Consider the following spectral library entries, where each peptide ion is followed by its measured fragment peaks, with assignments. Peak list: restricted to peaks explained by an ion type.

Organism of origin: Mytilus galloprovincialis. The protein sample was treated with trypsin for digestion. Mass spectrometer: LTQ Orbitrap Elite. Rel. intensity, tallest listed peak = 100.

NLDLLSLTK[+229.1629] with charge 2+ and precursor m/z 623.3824
183.113/17 "LS-H2O internal"
200.139/89 "a2+"
201.123/21 "LS internal"
211.107/39 "b2-NH3+"
228.134/100 "b2+"
229.118/18 "LD internal"
230.170/43 "intact tag"
325.150/7 "b3-H2O+"
326.134/25 "b3-NH3+"
343.160/69 "b3+"
376.275/44 "y1+"
477.323/68 "y2+"
590.407/26 "y3+"
659.428/8 "y4-H2O+"
677.438/72 "y4+"
790.521/30 "y5+"
903.604/9 "y6+"
1018.625/8 "y7+"
Est. probability: 99%

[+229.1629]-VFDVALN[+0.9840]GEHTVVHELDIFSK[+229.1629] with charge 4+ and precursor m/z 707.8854
110.071/100 "H immonium"
120.080/21 "F immonium"
230.170/29 "intact tag"
239.114/8 "HT internal"
267.110/11 "EH internal"
301.243/7 "a1+"
329.237/13 "b1+"
376.274/17 "y1+"
437.251/6 "HTVV internal"
463.307/54 "y2+"
495.219/13 "HELD internal"
591.333/95 "b3+"
610.375/71 "y3+"
690.401/46 "b4+"
723.458/20 "y4+"
761.440/49 "b5+"
838.487/17 "y5+"
874.522/8 "b6+"
920.489/7 "y14++"
951.568/14 "y6+"
989.542/19 "b7+"
1175.609/49 "b9+"
1217.665/8 "y8+"
1312.668/13 "b10+"
1413.713/19 "b11+"
1512.781/12 "b12+"
Est. probability: 99%